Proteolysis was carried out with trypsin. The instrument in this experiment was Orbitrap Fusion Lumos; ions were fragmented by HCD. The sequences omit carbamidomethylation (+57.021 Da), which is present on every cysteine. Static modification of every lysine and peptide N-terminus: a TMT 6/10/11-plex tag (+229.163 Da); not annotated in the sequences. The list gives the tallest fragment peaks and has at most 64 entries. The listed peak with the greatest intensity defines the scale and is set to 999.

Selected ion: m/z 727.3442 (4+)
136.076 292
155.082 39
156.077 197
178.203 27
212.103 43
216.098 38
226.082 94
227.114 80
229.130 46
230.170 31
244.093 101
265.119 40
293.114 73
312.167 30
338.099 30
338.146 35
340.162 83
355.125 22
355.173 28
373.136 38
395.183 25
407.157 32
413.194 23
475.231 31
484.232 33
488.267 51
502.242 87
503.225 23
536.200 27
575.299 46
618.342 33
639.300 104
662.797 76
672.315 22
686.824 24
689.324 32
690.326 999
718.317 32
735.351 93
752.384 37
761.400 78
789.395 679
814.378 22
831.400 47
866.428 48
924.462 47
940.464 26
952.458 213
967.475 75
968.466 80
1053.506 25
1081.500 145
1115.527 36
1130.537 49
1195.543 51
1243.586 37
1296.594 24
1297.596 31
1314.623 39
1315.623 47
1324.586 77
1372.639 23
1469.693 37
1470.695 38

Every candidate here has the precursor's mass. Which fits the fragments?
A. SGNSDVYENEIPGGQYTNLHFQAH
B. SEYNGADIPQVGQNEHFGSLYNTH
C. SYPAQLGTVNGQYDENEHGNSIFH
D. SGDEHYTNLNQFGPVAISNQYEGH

A, namely SGNSDVYENEIPGGQYTNLHFQAH. In terms of matched b and y ions, the counts are 22 for A, 2 for B, 2 for C and 1 for D.

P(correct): 0.99
Ion assignments: 136.076 Y immonium | 155.082 int. PG | 156.077 y1 | 212.103 int. PGG | 216.098 int. TN | 226.082 int. EN-H2O | 227.114 y2 | 230.170 intact tag | 244.093 int. EN | 265.119 int. YT | 293.114 int. YE | 338.146 y3-NH3 | 340.162 int. PGGQ | 355.125 int. ENE-H2O | 355.173 y3 | 373.136 int. ENE | 407.157 int. YEN | 413.194 int. HFQ | 475.231 y8-H2O++ | 484.232 y4-H2O | 488.267 b3 | 502.242 y4 | 503.225 int. PGGQY | 536.200 int. YENE | 575.299 b4 | 639.300 y5 | 672.315 b5-H2O | 686.824 y12++ | 690.326 b5 | 735.351 y13++ | 752.384 y6 | 761.400 a6 | 789.395 b6 | 866.428 y7 | 924.462 a7 | 952.458 b7 | 967.475 y8 | 1053.506 a8 | 1081.500 b8 | 1130.537 y9 | 1195.543 b9 | 1296.594 a10 | 1297.596 a10 isotope | 1315.623 y11 | 1324.586 b10 | 1372.639 y12 | 1469.693 y13 | 1470.695 y13 isotope